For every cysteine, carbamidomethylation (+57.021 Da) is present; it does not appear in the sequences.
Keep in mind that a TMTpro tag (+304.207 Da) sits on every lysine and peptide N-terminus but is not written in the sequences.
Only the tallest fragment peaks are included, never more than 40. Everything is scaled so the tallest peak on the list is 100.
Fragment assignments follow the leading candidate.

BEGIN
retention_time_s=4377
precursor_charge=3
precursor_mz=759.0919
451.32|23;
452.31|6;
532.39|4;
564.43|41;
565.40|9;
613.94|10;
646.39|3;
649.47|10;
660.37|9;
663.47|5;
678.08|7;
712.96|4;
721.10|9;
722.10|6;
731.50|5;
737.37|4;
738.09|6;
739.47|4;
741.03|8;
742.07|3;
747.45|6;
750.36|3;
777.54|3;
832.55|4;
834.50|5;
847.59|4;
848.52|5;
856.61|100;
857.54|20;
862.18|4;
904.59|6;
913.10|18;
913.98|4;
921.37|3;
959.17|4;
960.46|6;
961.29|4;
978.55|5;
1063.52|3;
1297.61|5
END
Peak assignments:
- 451.32: y1+
- 452.31: y1+ 13C
- 564.43: y2+
- 565.40: y2+ 13C
- 613.94: b8++
- 646.39: y3-NH3+
- 649.47: b9++
- 663.47: y3+
- 678.08: b10++
- 721.10: b11++
- 741.03: b12-H2O++
- 777.54: y4+
- 832.55: b5+
- 834.50: y5+
- 847.59: b14-H2O++
- 856.61: b14++
- 913.10: b15++
- 978.55: y7+
- 1063.52: b7+
- 1297.61: b9+
Rank 1: TLVDVCAYAGSGNVLK [high]
PTMs: only the fixed ones
Formula: C88[13C]14H169N21[15N]4O30S
Monoisotopic mass: 2274.2539 Da
Precursor mass error: -0.0 ppm
Measured neutral mass: 2274.254 Da
Termini: one end was not made by the enzyme
Order taken from the database: T1-V5, C6-A7

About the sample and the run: The sample under study is from Homo sapiens. Recorded for this sample: material: retina (macular punch inferior to fovea); mixed in multiplex: post-mortem interval 12 h and 18 h, 7 donors; fraction: high pH fraction 31% acetonitrile. The protease used was trypsin. The instrument in this experiment was Orbitrap Eclipse; ions were fragmented by CID. Low-resolution MS/MS; allow 0.5 m/z on fragment masses.